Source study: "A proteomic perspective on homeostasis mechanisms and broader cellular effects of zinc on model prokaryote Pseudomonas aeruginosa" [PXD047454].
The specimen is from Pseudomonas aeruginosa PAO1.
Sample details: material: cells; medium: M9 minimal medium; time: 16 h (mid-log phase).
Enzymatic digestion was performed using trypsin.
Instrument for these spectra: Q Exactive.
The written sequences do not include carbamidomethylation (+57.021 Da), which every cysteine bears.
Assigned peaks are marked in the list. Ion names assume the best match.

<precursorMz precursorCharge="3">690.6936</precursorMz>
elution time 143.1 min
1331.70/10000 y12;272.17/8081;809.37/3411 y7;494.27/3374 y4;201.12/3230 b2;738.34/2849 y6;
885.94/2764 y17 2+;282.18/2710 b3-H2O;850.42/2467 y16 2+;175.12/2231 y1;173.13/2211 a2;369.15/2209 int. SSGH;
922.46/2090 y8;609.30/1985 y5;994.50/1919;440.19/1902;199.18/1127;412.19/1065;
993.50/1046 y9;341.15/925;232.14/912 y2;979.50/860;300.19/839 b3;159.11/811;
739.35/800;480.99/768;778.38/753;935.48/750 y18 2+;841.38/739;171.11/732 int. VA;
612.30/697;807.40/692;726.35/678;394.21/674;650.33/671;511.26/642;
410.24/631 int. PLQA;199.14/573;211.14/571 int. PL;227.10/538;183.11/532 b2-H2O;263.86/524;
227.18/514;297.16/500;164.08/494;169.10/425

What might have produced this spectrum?
LSVASSGHPLQALAEDYVGR
How sure: secure
Runners-up: none

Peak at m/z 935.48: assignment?
m/z 935.48 is assigned as y18 2+, that is, the last 18 residues (VASSGHPLQALAEDYVGR), charge 2+.

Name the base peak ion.
The m/z 1331.70 peak is y12, meaning the last 12 residues (PLQALAEDYVGR), charge 1+.

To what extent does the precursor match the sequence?
The error is +2.3 ppm, given a calculated m/z of 690.6920.

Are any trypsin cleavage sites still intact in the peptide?
Zero.